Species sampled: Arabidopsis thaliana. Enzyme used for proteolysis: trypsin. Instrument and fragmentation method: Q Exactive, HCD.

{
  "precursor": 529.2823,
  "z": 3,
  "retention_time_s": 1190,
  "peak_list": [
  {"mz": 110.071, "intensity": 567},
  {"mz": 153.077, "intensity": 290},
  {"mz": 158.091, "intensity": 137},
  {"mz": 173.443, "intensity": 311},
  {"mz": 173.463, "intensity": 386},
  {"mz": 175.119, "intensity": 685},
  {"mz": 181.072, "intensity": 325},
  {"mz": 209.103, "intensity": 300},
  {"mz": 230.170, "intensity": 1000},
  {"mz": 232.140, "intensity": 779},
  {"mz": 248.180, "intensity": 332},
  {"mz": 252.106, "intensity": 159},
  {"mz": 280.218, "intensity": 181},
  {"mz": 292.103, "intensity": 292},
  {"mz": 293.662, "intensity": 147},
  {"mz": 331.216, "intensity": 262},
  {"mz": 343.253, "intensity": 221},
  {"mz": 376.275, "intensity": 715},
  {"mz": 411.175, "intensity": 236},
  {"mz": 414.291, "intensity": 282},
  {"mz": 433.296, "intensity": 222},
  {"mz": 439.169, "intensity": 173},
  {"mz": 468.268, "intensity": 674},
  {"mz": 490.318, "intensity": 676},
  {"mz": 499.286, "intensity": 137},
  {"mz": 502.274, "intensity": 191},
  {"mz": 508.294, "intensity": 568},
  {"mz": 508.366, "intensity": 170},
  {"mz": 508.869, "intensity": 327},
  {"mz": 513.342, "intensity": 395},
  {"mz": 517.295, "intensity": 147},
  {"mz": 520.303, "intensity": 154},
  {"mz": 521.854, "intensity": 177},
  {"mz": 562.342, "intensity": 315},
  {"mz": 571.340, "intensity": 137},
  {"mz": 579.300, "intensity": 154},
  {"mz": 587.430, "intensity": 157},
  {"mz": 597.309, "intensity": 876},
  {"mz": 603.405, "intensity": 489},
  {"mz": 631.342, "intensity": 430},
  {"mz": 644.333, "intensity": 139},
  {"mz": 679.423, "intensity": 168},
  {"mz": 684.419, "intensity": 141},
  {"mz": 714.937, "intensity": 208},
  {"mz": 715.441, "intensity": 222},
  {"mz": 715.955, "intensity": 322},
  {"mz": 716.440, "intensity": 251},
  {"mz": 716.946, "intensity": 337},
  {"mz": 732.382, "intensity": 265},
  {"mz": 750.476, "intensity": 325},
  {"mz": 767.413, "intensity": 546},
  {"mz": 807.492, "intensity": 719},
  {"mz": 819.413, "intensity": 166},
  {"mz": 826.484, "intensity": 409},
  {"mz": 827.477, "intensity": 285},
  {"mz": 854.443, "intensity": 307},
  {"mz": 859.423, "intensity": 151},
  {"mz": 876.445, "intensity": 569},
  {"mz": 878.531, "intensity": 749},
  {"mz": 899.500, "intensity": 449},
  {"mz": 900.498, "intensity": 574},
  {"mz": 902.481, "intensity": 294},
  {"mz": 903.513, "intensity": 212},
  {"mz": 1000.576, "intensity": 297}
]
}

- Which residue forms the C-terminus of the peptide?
  Arginine, R.

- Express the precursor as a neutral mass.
  The calculation (m/z − 1.00728) × 3 returns 1584.825 Da.

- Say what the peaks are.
  230.17: tag ion, 597.31: y5, 175.12: y1, 468.27: y4, 876.45: b6, 110.07: imm. H, 767.41: y7, 631.34: b3, 854.44: y8, 732.38: b4, 331.22: b1, 819.41: b5, 579.30: y5-18, 859.42: b6-17, 517.30: b2, 158.09: y1-17, 499.29: b2-18

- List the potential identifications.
  [+229.1629]-TWNTSGIEGVHR
Conf.: 0.99
Other contenders: none

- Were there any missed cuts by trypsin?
  No site was missed.

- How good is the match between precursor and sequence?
  The m/z calculates to 529.2810, so the error is +2.5 ppm.

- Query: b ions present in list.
  b1, b2, b3, b4, b5 and b6.

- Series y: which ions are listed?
  y1, y4, y5, y7 and y8.